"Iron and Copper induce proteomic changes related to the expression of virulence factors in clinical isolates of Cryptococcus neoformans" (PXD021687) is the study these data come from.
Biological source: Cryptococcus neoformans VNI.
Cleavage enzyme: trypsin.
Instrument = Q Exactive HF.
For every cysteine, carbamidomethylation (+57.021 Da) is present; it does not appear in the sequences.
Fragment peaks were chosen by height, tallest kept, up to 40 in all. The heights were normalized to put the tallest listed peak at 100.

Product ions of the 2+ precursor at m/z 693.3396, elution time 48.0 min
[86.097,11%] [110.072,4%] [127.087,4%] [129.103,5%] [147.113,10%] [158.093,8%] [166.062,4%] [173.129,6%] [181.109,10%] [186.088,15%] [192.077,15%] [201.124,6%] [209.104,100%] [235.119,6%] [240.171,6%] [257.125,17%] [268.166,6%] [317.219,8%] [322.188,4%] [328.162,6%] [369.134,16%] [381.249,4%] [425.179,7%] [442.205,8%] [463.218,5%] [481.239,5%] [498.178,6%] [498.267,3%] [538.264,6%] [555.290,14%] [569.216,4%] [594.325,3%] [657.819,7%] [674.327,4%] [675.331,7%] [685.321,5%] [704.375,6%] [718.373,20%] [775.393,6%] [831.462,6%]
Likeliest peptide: AHCEAICNLGLK (confidence 99%)
Modifications: only the fixed ones | Elemental formula: C57H96N18O18S2 | Calculated monoisotopic mass: 1384.6591 Da | Matched intensity: 48% | Bonds covered: 8 of 11 | Protein match: homocitrate synthase (CNAG_00992, J9VTV3) | Protein positions: 120-131 | Organism: Cryptococcus neoformans | Precursor neutral mass: 1384.665 Da
Labelled peaks: 86.097 -> imm(L/I), 110.072 -> imm(H), 129.103 -> y1-H2O, 147.113 -> y1, 181.109 -> a2, 209.104 -> b2, 317.219 -> y3, 369.134 -> b3, 498.178 -> b4, 569.216 -> b5, 657.819 -> y11 2+, 704.375 -> y6